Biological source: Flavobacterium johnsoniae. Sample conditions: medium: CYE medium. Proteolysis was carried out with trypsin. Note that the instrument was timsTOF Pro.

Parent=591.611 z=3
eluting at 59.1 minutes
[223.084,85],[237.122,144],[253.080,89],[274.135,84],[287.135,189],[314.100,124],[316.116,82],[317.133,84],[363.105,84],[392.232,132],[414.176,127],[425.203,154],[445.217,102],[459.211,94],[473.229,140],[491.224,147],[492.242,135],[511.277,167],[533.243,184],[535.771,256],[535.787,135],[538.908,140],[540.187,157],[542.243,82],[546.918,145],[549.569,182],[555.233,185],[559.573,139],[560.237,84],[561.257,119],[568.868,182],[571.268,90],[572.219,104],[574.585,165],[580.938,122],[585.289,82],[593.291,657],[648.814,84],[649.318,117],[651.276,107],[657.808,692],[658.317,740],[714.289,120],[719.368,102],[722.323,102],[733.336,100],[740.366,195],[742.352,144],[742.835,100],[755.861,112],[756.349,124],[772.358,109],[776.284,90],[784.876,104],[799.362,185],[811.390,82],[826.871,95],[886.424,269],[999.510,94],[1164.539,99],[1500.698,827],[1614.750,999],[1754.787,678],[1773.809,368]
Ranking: {"GTNWQ[Deamidated]DAIFNNHAQR": "medium, 80%", "GTN[Deamidated]WQDAIFNNHAQR": "very low, 10%", "GTNWQDAIFNNHAQR via the M+1 peak": "very low, 10%"}
From protein: TonB-linked outer membrane protein, SusC/RagA family (SAMN05444388_101374, A0A1M5GE35); Residues: 292-306; Taxon: Flavobacterium johnsoniae; Measured neutral mass: 1771.811 Da
Fragment assignments for the leading candidate: 511.277 -> y4; 886.424 -> y7; 999.510 -> y8; 535.771 -> y9 2+; 593.291 -> y10 2+; 657.808 -> y11 2+; 1500.698 -> y12; 1614.750 -> y13; 722.323 -> y6-NH3; 648.814 -> y11-H2O 2+; 742.352 -> y12-NH3 2+; 799.362 -> y13-NH3 2+; 316.116 -> Q[Deamidated]DA internal; 649.318 -> y11-H2O 2+ isotope